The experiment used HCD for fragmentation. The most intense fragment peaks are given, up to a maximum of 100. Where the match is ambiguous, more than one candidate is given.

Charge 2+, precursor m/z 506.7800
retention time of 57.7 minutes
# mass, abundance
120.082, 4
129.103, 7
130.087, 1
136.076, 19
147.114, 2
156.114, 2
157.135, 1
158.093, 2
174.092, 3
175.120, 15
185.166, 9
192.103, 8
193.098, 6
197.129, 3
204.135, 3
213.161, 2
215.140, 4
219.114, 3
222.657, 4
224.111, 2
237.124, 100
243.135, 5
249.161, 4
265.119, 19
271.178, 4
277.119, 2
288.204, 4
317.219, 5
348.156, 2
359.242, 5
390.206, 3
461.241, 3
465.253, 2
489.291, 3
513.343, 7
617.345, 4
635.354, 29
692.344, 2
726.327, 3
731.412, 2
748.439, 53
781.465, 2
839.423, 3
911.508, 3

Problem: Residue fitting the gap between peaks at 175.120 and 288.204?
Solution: With a residue mass of 113.084, leucine or isoleucine (L/I) matches the gap of 113.084.

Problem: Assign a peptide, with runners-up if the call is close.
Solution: {"TYLEFAIR": 0.99}

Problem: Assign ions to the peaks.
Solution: [(175.12, "y1"), (288.20, "y2"), (359.24, "y3"), (635.35, "y5"), (748.44, "y6"), (911.51, "y7"), (265.12, "b2"), (158.09, "y1-NH3"), (271.18, "y2-NH3"), (617.35, "y5-H2O"), (731.41, "y6-NH3"), (237.12, "a2"), (215.14, "internal-LE-CO"), (219.11, "internal-FA"), (243.14, "internal-LE"), (277.12, "internal-EF"), (348.16, "internal-EFA"), (390.21, "internal-LEF"), (461.24, "internal-LEFA"), (120.08, "imm(F)"), (136.08, "imm(Y)")]

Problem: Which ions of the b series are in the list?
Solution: b2.

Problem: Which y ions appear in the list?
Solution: y1, y2, y3, y5, y6 and y7.